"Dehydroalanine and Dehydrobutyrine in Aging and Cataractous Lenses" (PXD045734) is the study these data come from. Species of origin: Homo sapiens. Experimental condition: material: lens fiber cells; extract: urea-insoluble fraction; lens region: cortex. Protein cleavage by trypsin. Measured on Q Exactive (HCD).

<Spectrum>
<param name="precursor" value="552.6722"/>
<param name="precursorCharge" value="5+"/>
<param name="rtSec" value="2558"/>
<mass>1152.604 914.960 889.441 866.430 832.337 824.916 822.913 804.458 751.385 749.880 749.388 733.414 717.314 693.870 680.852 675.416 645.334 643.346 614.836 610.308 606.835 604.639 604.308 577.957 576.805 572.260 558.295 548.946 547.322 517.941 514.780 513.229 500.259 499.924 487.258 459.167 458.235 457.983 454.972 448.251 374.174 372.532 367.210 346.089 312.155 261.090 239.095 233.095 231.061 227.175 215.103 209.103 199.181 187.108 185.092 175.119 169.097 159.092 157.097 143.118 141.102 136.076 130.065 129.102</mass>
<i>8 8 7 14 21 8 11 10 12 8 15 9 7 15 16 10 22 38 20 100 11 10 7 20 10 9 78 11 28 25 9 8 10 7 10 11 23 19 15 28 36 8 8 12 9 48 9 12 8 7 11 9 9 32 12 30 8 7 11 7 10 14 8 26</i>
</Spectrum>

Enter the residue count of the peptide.
Residues: 24.

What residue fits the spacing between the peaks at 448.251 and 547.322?
Measured gap 99.071 versus residue mass 99.068: a match to valine (V).

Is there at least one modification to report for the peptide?
Modifications to report: none.

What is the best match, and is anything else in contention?
MEIIDDDVPSFHAHGYQEKVSSVR
Certainty: 0.99

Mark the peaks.
  136.08 Y immonium
  157.10 internal-PS-CO
  169.10 internal-VS-H2O
  175.12 y1
  185.09 internal-PS
  187.11 internal-VS
  199.18 internal-II-CO
  209.10 internal-HA
  215.10 internal-DV
  227.18 internal-II
  231.06 internal-DD
  233.10 a2
  261.09 b2
  312.16 internal-DVP
  346.09 internal-DDD
  374.17 b3
  448.25 y4
  487.26 b4
  499.92 y13^3
  500.26 y13^3+i
  547.32 y5
  548.95 y14^3
  576.81 y10^2
  577.96 y15^3
  610.31 y16^3
  645.33 y11^2
  675.42 y6
  680.85 y12^2
  717.31 b6
  749.39 y13^2
  804.46 y7
  822.91 y14^2
  832.34 b7
  866.43 y15^2
  914.96 y16^2
  1152.60 y10

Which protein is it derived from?
Beta-crystallin B2 (CRYBB2, P43320), residues 122 to 145.